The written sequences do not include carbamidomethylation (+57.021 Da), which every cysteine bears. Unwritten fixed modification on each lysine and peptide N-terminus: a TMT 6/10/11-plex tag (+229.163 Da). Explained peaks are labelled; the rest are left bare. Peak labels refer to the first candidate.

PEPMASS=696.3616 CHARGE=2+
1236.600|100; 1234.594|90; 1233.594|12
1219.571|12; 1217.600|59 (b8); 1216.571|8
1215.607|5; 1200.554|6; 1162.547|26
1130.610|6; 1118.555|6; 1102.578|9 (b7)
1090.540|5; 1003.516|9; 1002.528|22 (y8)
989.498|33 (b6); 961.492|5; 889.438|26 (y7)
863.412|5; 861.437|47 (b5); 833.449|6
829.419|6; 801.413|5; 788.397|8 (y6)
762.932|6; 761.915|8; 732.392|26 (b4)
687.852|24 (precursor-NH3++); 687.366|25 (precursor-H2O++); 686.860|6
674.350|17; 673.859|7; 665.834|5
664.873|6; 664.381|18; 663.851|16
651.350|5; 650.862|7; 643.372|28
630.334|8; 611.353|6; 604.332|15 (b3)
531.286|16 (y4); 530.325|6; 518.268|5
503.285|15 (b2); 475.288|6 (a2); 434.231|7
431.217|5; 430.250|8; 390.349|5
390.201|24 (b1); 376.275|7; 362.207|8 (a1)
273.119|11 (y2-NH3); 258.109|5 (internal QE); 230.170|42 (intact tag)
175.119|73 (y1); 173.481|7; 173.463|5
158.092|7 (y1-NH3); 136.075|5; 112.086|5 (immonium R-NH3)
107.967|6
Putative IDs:
#1 CLTQEQLDR | 0.99
Elemental formula: C54[13C]4H99N16[15N]O20S
Intensity explained: 49%
Bonds covered: 8 of 8
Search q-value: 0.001
Species: Chlamydomonas reinhardtii
Residues whose order the peaks leave open: none

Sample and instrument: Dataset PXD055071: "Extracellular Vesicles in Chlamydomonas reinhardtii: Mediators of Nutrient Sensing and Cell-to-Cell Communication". Sampled organism(s): Chlamydomonas reinhardtii. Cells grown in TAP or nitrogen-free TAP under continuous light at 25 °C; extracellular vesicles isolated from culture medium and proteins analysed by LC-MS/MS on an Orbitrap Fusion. Sample conditions: material: extracellular vesicles from culture medium. Protease for the digest: trypsin. Instrument: Orbitrap Fusion; fragmentation: HCD.